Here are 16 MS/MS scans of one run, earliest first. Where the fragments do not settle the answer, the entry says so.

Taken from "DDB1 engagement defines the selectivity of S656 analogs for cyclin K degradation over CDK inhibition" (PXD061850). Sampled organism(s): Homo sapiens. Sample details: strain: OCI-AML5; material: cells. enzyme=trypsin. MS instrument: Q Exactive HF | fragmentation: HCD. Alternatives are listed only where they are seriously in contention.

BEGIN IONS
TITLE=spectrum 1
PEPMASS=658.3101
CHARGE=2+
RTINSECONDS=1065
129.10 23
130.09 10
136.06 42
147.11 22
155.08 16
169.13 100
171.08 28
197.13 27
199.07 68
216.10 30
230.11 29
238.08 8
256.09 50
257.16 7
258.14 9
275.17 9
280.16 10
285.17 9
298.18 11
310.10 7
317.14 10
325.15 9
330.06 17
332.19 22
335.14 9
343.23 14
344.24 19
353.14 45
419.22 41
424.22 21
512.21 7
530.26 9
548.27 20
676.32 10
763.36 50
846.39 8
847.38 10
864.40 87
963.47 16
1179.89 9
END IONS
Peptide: [+26.0157]-DGGPVTSQESGQK
Confidence: 0.90
Modified residues: an acetaldehyde adduct on the N-terminus
Protein match: Fanconi anemia group D2 protein (FANCD2, Q9BXW9)
Observed mass: 1314.606 Da
Order not fixed by the main ion series: D1-G2
Peak assignments:
| m/z | ion |
|---|---|
| 147.11 | y1 |
| 275.17 | y2 |
| 332.19 | y3 |
| 419.22 | y4 |
| 548.27 | y5 |
| 676.32 | y6 |
| 763.36 | y7 |
| 864.40 | y8 |
| 963.47 | y9 |
| 199.07 | b2 |
| 256.09 | b3 |
| 353.14 | b4 |
| 129.10 | y1-H2O |
| 130.09 | y1-NH3 |
| 257.16 | y2-H2O |
| 258.14 | y2-NH3 |
| 530.26 | y5-H2O |
| 846.39 | y8-H2O |
| 847.38 | y8-NH3 |
| 238.08 | b3-H2O |
| 335.14 | b4-H2O |
| 171.08 | a2 |
| 325.15 | a4 |
| 155.08 | internal GP |
| 169.13 | internal PV-CO |
| 197.13 | internal PV |
| 216.10 | internal SQ |
| 280.16 | internal PVT-H2O |
| 298.18 | internal PVT |
| 317.14 | internal TSQ |

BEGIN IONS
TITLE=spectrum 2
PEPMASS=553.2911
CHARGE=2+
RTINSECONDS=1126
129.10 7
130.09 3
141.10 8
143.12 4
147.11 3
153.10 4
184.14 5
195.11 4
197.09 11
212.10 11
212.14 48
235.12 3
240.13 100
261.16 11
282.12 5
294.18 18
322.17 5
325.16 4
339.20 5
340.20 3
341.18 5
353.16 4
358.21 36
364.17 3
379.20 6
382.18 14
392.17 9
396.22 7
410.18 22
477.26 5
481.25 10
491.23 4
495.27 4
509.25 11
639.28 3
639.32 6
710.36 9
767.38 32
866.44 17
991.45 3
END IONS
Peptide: [+26.0157]-VNVGAGSHPNK
Confidence: 0.85
Modified residues: an acetaldehyde adduct on the N-terminus
Protein match: Filamin-A (FLNA, P21333)
Observed mass: 1104.568 Da
Order not fixed by the main ion series: V1-N2, G6-S7
Peak assignments:
| m/z | ion |
|---|---|
| 147.11 | y1 |
| 261.16 | y2 |
| 358.21 | y3 |
| 495.27 | y4 |
| 639.32 | y6 |
| 710.36 | y7 |
| 767.38 | y8 |
| 866.44 | y9 |
| 240.13 | b2 |
| 339.20 | b3 |
| 396.22 | b4 |
| 129.10 | y1-H2O |
| 130.09 | y1-NH3 |
| 340.20 | y3-H2O |
| 341.18 | y3-NH3 |
| 477.26 | y4-H2O |
| 322.17 | b3-NH3 |
| 379.20 | b4-NH3 |
| 212.14 | a2 |
| 212.10 | internal PN |
| 235.12 | internal HP |
| 282.12 | internal GSH |
| 353.16 | internal AGSH |

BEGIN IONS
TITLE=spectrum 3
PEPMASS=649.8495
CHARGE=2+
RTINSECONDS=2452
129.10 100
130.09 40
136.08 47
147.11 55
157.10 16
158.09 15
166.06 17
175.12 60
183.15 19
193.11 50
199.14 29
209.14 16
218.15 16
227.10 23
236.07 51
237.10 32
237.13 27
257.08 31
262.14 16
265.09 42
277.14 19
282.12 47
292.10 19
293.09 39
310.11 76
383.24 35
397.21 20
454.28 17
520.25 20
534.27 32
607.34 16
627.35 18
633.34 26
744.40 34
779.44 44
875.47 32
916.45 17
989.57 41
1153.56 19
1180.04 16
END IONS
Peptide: DH[+57.0215]PLPEVAHVK
Confidence: 0.60
Competing matches: [+57.0215]-DHPLPEVAHVK [0.10]
Observed mass: 1297.684 Da
Peak assignments (best match):
| m/z | ion |
|---|---|
| 147.11 | y1 |
| 383.24 | y3 |
| 454.28 | y4 |
| 779.44 | y7 |
| 989.57 | y9 |
| 310.11 | b2 |
| 520.25 | b4 |
| 916.45 | b8 |
| 129.10 | y1-H2O |
| 130.09 | y1-NH3 |
| 292.10 | b2-H2O |
| 282.12 | a2 |
| 397.21 | internal PEVA |
| 534.27 | internal PEVAH |
| 607.34 | internal PLPEVA |

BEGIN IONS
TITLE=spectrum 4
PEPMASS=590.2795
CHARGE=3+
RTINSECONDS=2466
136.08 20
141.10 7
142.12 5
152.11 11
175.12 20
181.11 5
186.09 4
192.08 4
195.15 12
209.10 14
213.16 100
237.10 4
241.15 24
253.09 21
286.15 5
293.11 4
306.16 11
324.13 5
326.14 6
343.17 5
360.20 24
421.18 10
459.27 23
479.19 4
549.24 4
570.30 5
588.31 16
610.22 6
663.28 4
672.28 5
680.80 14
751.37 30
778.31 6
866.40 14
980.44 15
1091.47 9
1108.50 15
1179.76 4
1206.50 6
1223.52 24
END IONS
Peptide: [+26.0157]-ITPAHDQNDYEVGQR
Confidence: 0.90
Modified residues: an acetaldehyde adduct on the N-terminus
Protein match: Valine--tRNA ligase (VARS1, P26640)
Observed mass: 1767.817 Da
Order not fixed by the main ion series: I1-T2, P3-A4, G13-Q14
Peak assignments:
| m/z | ion |
|---|---|
| 175.12 | y1 |
| 360.20 | y3 |
| 459.27 | y4 |
| 588.31 | y5 |
| 751.37 | y6 |
| 866.40 | y7 |
| 980.44 | y8 |
| 1108.50 | y9 |
| 1223.52 | y10 |
| 680.80 | y11^2 |
| 241.15 | b2 |
| 286.15 | y2-NH3 |
| 343.17 | y3-NH3 |
| 570.30 | y5-H2O |
| 1091.47 | y9-NH3 |
| 1206.50 | y10-NH3 |
| 672.28 | y11-NH3^2 |
| 213.16 | a2 |
| 181.11 | internal AH-CO |
| 186.09 | internal GQ |
| 209.10 | internal AH |
| 253.09 | internal HD |
| 293.11 | internal YE |
| 306.16 | internal PAH |
| 324.13 | internal AHD |
| 421.18 | internal PAHD |
| 549.24 | internal PAHDQ |
| 663.28 | internal PAHDQN |
| 136.08 | Y immonium |

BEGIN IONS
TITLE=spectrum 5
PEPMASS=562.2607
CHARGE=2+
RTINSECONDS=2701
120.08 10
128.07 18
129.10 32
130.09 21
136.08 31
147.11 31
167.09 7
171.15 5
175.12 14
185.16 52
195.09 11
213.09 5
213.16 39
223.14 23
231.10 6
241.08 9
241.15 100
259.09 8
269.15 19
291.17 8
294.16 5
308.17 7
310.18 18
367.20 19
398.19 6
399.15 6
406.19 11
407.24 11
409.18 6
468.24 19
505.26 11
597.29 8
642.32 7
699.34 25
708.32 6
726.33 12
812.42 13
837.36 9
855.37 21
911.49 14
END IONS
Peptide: [+26.0157]-ELEEETGYK
Confidence: 0.90
Modified residues: an acetaldehyde adduct on the N-terminus
Protein match: ADP-sugar pyrophosphatase (NUDT5, Q9UKK9)
Observed mass: 1122.507 Da
Order not fixed by the main ion series: E1-L2
Peak assignments:
| m/z | ion |
|---|---|
| 147.11 | y1 |
| 310.18 | y2 |
| 367.20 | y3 |
| 468.24 | y4 |
| 597.29 | y5 |
| 726.33 | y6 |
| 855.37 | y7 |
| 269.15 | b2 |
| 398.19 | b3 |
| 129.10 | y1-H2O |
| 130.09 | y1-NH3 |
| 708.32 | y6-H2O |
| 837.36 | y7-H2O |
| 128.07 | a1 |
| 241.15 | a2 |
| 213.09 | internal ET-H2O |
| 231.10 | internal ET |
| 241.08 | internal EE-H2O |
| 259.09 | internal EE |
| 136.08 | Y immonium |

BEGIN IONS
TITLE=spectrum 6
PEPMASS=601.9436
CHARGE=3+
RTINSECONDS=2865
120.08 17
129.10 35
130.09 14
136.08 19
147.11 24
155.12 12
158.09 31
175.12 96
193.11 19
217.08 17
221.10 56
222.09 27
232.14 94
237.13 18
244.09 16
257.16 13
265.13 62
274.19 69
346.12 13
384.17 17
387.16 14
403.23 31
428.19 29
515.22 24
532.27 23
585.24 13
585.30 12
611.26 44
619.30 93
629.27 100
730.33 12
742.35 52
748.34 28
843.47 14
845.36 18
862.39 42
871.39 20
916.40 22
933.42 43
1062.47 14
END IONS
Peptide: [+26.0157]-THYSNIEANESEEVR
Confidence: 0.90
Modified residues: an acetaldehyde adduct on the N-terminus
Protein match: Calpain small subunit 1 (CAPNS1, P04632)
Observed mass: 1802.809 Da
Order not fixed by the main ion series: T1-H2
Peak assignments:
| m/z | ion |
|---|---|
| 175.12 | y1 |
| 274.19 | y2 |
| 403.23 | y3 |
| 532.27 | y4 |
| 619.30 | y5 |
| 748.34 | y6 |
| 862.39 | y7 |
| 933.42 | y8 |
| 1062.47 | y9 |
| 265.13 | b2 |
| 428.19 | b3 |
| 515.22 | b4 |
| 629.27 | b5 |
| 742.35 | b6 |
| 871.39 | b7 |
| 158.09 | y1-NH3 |
| 257.16 | y2-NH3 |
| 730.33 | y6-H2O |
| 845.36 | y7-NH3 |
| 916.40 | y8-NH3 |
| 611.26 | b5-H2O |
| 237.13 | a2 |
| 217.08 | internal ES |
| 244.09 | internal NE |
| 346.12 | internal ESE |
| 136.08 | Y immonium |

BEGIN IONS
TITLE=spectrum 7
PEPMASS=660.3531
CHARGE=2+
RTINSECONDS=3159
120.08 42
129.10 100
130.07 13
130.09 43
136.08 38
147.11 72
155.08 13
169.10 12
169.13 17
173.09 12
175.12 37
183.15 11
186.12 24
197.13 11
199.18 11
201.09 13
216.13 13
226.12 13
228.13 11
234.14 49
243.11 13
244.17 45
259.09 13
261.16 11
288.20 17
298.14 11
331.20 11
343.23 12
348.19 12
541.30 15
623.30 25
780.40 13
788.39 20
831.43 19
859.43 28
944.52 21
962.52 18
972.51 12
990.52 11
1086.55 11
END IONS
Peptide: [+26.0157]-LREYEAALNSK
Confidence: 0.45
Observed mass: 1318.692 Da
Peak assignments:
| m/z | ion |
|---|---|
| 147.11 | y1 |
| 234.14 | y2 |
| 348.19 | y3 |
| 788.39 | b6 |
| 859.43 | b7 |
| 972.51 | b8 |
| 1086.55 | b9 |
| 129.10 | y1-H2O |
| 130.09 | y1-NH3 |
| 216.13 | y2-H2O |
| 831.43 | a7 |
| 944.52 | a8 |
| 136.08 | Y immonium |

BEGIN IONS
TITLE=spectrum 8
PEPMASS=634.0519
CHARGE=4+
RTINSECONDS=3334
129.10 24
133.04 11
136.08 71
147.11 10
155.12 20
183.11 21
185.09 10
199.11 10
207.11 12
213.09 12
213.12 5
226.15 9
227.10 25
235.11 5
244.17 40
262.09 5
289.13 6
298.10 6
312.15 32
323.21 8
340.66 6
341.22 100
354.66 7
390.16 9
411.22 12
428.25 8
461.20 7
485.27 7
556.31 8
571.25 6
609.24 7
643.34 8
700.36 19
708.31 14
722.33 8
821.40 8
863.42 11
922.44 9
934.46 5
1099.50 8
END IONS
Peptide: [+26.0157]-VGEVC[+57.0215]HITC[+57.0215]KPEYAYGSAGSPPK
Confidence: 0.90
Modified residues: an acetaldehyde adduct on the N-terminus, carbamidomethylation on C5 and carbamidomethylation on C9
Protein match: Peptidyl-prolyl cis-trans isomerase FKBP4 (FKBP4, Q02790)
Observed mass: 2532.178 Da
Order not fixed by the main ion series: V1-G2, C9-Y13
Peak assignments:
| m/z | ion |
|---|---|
| 147.11 | y1 |
| 244.17 | y2 |
| 341.22 | y3 |
| 428.25 | y4 |
| 485.27 | y5 |
| 556.31 | y6 |
| 643.34 | y7 |
| 700.36 | y8 |
| 863.42 | y9 |
| 934.46 | y10 |
| 183.11 | b2 |
| 312.15 | b3 |
| 411.22 | b4 |
| 571.25 | b5 |
| 708.31 | b6 |
| 354.66 | b6^2 |
| 821.40 | b7 |
| 922.44 | b8 |
| 129.10 | y1-H2O |
| 226.15 | y2-H2O |
| 323.21 | y3-H2O |
| 155.12 | a2 |
| 185.09 | internal SP |
| 199.11 | internal PE-CO |
| 207.11 | internal YA-CO |
| 227.10 | internal PE |
| 235.11 | internal YA |
| 262.09 | internal TC[+57.0215] |
| 289.13 | internal C[+57.0215]K |
| 298.10 | internal C[+57.0215]H |
| 390.16 | internal PEY |
| 461.20 | internal PEYA |
| 133.04 | C(cam) immonium |
| 136.08 | Y immonium |

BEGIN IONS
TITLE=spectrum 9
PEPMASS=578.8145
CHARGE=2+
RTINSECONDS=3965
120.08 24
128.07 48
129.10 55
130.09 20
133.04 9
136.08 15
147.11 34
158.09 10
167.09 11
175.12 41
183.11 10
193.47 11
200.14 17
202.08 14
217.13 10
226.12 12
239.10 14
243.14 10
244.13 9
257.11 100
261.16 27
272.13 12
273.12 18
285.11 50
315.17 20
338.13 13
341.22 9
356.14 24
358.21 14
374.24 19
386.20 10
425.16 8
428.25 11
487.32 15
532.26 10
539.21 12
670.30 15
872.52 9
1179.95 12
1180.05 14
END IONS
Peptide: [+26.0157]-EEASNILLNK
Confidence: 0.90
Modified residues: an acetaldehyde adduct on the N-terminus
Protein match: Unconventional myosin-If (MYO1F, O00160)
Observed mass: 1155.614 Da
Order not fixed by the main ion series: E1-E2, S4-I6
Peak assignments:
| m/z | ion |
|---|---|
| 147.11 | y1 |
| 261.16 | y2 |
| 374.24 | y3 |
| 487.32 | y4 |
| 872.52 | y8 |
| 285.11 | b2 |
| 356.14 | b3 |
| 670.30 | b6 |
| 129.10 | y1-H2O |
| 130.09 | y1-NH3 |
| 243.14 | y2-H2O |
| 244.13 | y2-NH3 |
| 428.25 | y8-NH3^2 |
| 338.13 | b3-H2O |
| 425.16 | b4-H2O |
| 539.21 | b5-H2O |
| 128.07 | a1 |
| 257.11 | a2 |
| 202.08 | internal SN |
| 273.12 | internal ASN |
| 315.17 | internal SNI |
| 341.22 | internal NIL |
| 386.20 | internal ASNI |

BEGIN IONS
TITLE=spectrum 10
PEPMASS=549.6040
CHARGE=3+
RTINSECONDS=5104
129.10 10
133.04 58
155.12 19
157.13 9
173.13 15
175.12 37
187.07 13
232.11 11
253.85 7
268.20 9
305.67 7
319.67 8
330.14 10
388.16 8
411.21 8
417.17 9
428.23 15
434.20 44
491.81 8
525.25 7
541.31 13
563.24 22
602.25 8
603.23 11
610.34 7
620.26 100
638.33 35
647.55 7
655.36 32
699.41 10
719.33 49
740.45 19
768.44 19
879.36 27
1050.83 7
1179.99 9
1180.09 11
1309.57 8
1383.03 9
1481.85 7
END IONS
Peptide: [+26.0157]-KLC[+57.0215]LNIC[+57.0215]VGESGDR
Confidence: 0.90
Modified residues: an acetaldehyde adduct on the N-terminus, carbamidomethylation on C3 and carbamidomethylation on C7
Protein match: Large ribosomal subunit protein uL5 (RPL11, P62913)
Observed mass: 1645.790 Da
Order not fixed by the main ion series: S11-D13
Peak assignments:
| m/z | ion |
|---|---|
| 175.12 | y1 |
| 434.20 | y4 |
| 563.24 | y5 |
| 620.26 | y6 |
| 719.33 | y7 |
| 879.36 | y8 |
| 155.12 | b1 |
| 268.20 | b2 |
| 428.23 | b3 |
| 541.31 | b4 |
| 655.36 | b5 |
| 768.44 | b6 |
| 330.14 | y3-NH3 |
| 417.17 | y4-NH3 |
| 602.25 | y6-H2O |
| 603.23 | y6-NH3 |
| 411.21 | b3-NH3 |
| 638.33 | b5-NH3 |
| 319.67 | b5-NH3^2 |
| 740.45 | a6 |
| 187.07 | internal GE |
| 388.16 | internal C[+57.0215]LN |
| 133.04 | C(cam) immonium |

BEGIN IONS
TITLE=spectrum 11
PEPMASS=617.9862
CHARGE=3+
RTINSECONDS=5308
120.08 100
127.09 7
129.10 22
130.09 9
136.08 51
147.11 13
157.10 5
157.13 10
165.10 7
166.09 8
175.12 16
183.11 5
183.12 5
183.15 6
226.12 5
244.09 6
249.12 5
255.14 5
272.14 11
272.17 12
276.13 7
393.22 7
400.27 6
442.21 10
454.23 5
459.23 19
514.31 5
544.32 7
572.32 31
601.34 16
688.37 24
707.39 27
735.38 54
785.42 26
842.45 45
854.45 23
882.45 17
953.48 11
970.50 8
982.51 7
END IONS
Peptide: [+26.0157]-RFELYFQGPSSNKPR
Confidence: 0.90
Modified residues: an acetaldehyde adduct on the N-terminus
Protein match: DNA replication licensing factor MCM7 (MCM7, P33993)
Observed mass: 1850.937 Da
Order not fixed by the main ion series: F2-E3
Peak assignments:
| m/z | ion |
|---|---|
| 175.12 | y1 |
| 272.17 | y2 |
| 400.27 | y3 |
| 514.31 | y4 |
| 601.34 | y5 |
| 688.37 | y6 |
| 785.42 | y7 |
| 393.22 | y7^2 |
| 842.45 | y8 |
| 970.50 | y9 |
| 183.12 | b1 |
| 459.23 | b3 |
| 572.32 | b4 |
| 735.38 | b5 |
| 882.45 | b6 |
| 255.14 | y2-NH3 |
| 953.48 | y9-NH3 |
| 442.21 | b3-NH3 |
| 544.32 | a4 |
| 707.39 | a5 |
| 854.45 | a6 |
| 276.13 | internal FQ |
| 120.08 | F immonium |
| 136.08 | Y immonium |

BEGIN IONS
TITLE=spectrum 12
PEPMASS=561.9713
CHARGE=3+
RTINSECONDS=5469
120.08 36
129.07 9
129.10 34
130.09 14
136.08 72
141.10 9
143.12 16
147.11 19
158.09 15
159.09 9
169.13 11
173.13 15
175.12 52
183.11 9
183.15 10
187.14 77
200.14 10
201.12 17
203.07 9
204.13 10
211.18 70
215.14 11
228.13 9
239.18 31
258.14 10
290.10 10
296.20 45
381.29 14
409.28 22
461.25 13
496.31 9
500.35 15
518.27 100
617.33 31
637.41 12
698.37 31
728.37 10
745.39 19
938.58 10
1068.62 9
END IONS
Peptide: [+26.0157]-VIGLSSDLQQVGGASAR
Confidence: 0.90
Modified residues: an acetaldehyde adduct on the N-terminus
Protein match: Eukaryotic translation initiation factor 3 subunit F (EIF3F, O00303)
Observed mass: 1682.892 Da
Order not fixed by the main ion series: V1-I2, S6-D7, L8-Q9, G13-A16
Peak assignments:
| m/z | ion |
|---|---|
| 175.12 | y1 |
| 461.25 | y5 |
| 518.27 | y6 |
| 617.33 | y7 |
| 745.39 | y8 |
| 239.18 | b2 |
| 296.20 | b3 |
| 409.28 | b4 |
| 496.31 | b5 |
| 698.37 | b7 |
| 158.09 | y1-NH3 |
| 728.37 | y8-NH3 |
| 211.18 | a2 |
| 381.29 | a4 |
| 129.07 | internal GA |
| 173.13 | internal LS-CO |
| 183.11 | internal LS-H2O |
| 200.14 | internal QV-CO |
| 201.12 | internal LS |
| 203.07 | internal SD |
| 228.13 | internal QV |
| 258.14 | internal GLS |
| 290.10 | internal SSD |

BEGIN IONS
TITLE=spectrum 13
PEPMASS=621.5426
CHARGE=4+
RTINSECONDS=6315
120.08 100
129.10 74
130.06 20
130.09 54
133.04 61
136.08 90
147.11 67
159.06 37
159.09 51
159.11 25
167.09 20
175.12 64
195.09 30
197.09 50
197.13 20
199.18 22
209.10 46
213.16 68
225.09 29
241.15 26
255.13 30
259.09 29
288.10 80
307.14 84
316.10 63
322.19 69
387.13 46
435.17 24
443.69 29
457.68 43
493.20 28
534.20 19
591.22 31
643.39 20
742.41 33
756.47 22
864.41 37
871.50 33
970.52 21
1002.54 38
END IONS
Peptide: [+26.0157]-C[+57.0215]EAFGWHAIIVDGHSVEELC[+57.0215]K
Confidence: 0.40
Observed mass: 2482.141 Da
Peak assignments:
| m/z | ion |
|---|---|
| 147.11 | y1 |
| 307.14 | y2 |
| 864.41 | y7 |
| 316.10 | b2 |
| 387.13 | b3 |
| 534.20 | b4 |
| 591.22 | b5 |
| 457.68 | b7^2 |
| 493.20 | b8^2 |
| 129.10 | y1-H2O |
| 130.09 | y1-NH3 |
| 159.06 | a1 |
| 288.10 | a2 |
| 167.09 | internal GH-CO |
| 195.09 | internal GH |
| 209.10 | internal HA |
| 213.16 | internal IV |
| 259.09 | internal EE |
| 322.19 | internal HAI |
| 120.08 | F immonium |
| 133.04 | C(cam) immonium |
| 159.09 | W immonium |

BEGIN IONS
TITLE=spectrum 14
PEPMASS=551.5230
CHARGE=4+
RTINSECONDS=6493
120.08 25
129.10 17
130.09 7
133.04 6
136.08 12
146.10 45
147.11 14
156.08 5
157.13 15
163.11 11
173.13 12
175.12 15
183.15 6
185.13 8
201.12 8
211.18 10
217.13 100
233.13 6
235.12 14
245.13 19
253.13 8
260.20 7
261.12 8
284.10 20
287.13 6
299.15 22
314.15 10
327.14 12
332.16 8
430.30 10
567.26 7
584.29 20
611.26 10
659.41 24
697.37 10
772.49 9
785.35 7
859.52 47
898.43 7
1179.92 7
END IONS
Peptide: [+26.0157]-YHIDLDPHFNDILGQHSR
Confidence: 0.35
Observed mass: 2202.063 Da
Peak assignments:
| m/z | ion |
|---|---|
| 175.12 | y1 |
| 584.29 | y5 |
| 697.37 | y6 |
| 233.13 | y6^3 |
| 327.14 | b2 |
| 567.26 | y5-NH3 |
| 299.15 | a2 |
| 611.26 | internal PHFND |
| 120.08 | F immonium |
| 136.08 | Y immonium |

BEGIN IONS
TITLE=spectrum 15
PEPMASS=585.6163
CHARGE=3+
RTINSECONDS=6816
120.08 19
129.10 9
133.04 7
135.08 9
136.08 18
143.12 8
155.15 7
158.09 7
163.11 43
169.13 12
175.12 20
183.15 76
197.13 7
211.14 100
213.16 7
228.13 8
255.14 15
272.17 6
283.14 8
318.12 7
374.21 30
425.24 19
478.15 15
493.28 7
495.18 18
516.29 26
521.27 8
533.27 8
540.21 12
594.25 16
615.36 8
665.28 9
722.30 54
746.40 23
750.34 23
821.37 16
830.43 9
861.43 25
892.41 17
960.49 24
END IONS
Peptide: [+26.0157]-LAYFNDIAVGAVC[+57.0215]C[+57.0215]R
Confidence: 0.90
Modified residues: an acetaldehyde adduct on the N-terminus, carbamidomethylation on C13 and carbamidomethylation on C14
Protein match: N-alpha-acetyltransferase 50 (NAA50, Q9GZZ1)
Observed mass: 1753.827 Da
Order not fixed by the main ion series: L1-A2, N5-D6
Peak assignments:
| m/z | ion |
|---|---|
| 175.12 | y1 |
| 495.18 | y3 |
| 594.25 | y4 |
| 665.28 | y5 |
| 722.30 | y6 |
| 821.37 | y7 |
| 892.41 | y8 |
| 211.14 | b2 |
| 374.21 | b3 |
| 521.27 | b4 |
| 750.34 | b6 |
| 158.09 | y1-NH3 |
| 318.12 | y2-NH3 |
| 478.15 | y3-NH3 |
| 183.15 | a2 |
| 493.28 | a4 |
| 228.13 | internal AVG |
| 540.21 | internal YFND |
| 120.08 | F immonium |
| 133.04 | C(cam) immonium |
| 136.08 | Y immonium |

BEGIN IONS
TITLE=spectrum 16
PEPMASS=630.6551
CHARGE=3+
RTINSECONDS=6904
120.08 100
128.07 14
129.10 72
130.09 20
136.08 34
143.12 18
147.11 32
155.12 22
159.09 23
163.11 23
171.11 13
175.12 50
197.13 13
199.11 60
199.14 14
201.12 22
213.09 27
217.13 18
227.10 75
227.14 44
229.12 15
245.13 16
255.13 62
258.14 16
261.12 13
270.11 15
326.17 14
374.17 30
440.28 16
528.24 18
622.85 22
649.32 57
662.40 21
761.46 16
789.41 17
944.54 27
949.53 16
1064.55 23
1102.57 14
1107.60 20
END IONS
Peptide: [+26.0157]-LDFSGIEPDIKPFEEK
Confidence: 0.40
Observed mass: 1888.943 Da
Peak assignments:
| m/z | ion |
|---|---|
| 147.11 | y1 |
| 649.32 | y5 |
| 1102.57 | y9 |
| 255.13 | b2 |
| 129.10 | y1-H2O |
| 130.09 | y1-NH3 |
| 258.14 | y2-H2O |
| 528.24 | b5-H2O |
| 227.14 | a2 |
| 326.17 | internal PDI |
| 374.17 | internal PFE |
| 120.08 | F immonium |